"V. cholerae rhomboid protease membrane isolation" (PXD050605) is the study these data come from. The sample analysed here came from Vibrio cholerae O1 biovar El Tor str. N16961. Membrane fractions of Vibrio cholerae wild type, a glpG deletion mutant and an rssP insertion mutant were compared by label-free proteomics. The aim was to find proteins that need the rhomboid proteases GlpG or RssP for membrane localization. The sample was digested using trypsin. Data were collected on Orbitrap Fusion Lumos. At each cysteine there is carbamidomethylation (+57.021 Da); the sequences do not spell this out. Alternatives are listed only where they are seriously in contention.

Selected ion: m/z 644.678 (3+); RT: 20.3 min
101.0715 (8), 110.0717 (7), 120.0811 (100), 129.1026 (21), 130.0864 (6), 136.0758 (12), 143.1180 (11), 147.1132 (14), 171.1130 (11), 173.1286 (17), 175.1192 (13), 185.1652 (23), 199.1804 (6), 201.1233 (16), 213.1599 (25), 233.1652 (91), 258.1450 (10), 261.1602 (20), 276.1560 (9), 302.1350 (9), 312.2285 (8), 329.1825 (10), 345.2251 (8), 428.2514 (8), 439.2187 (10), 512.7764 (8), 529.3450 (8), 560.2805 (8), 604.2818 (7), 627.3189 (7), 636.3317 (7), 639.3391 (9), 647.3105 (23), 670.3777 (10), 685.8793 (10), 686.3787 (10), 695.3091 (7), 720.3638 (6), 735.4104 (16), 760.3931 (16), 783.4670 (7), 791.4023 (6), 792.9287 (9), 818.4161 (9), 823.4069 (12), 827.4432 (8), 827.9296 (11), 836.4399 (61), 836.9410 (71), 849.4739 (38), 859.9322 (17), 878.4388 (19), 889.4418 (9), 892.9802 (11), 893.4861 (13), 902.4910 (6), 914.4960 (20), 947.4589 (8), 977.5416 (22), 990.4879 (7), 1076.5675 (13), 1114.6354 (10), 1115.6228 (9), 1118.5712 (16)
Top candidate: FLSDVANAHKPLSLYEK
Assignment confidence: 99%
Monoisotopic mass: 1931.0153 Da
Cleavages seen: 11 of 16
Source protein: ParB family protein (VC_A1114, Q9KKJ3)
Protein positions: 142-158
Protein's organism: Vibrio cholerae
Observed mass: 1931.012 Da
Order not fixed by the main ion series: A6-A8, H9-K10, P11-L12, S13-L14
Ions assigned: 147.1132 = y1, 276.1560 = y2, 439.2187 = y3, 639.3391 = y5, 849.4739 = y7, 1114.6354 = y9, 685.8793 = y12++, 735.4104 = y13++, 792.9287 = y14++, 836.4399 = y15++, 892.9802 = y16++, 261.1602 = b2, 818.4161 = b8, 129.1026 = y1-H2O, 130.0864 = y1-NH3, 258.1450 = y2-H2O, 827.4432 = y15-H2O++, 827.9296 = y15-NH3++, 233.1652 = a2, 143.1180 = int(VA-CO), 171.1130 = int(VA), 173.1286 = int(LS-CO), 201.1233 = int(LS), 302.1350 = int(SDV), 110.0717 = Imm-H, 120.0811 = Imm-F, 136.0758 = Imm-Y, 686.3787 = y12++ iso1, 836.9410 = y15++ iso1, 893.4861 = y16++ iso1
Probably co-isolated: KVDVEVISATELSEQQR/3 at m/z 644.34, with 175.1192 = y1, 560.2805 = y4, 647.3105 = y5, 670.3777 = b6, 760.3931 = y6, 783.4670 = b7, 889.4418 = y7, 990.4879 = y8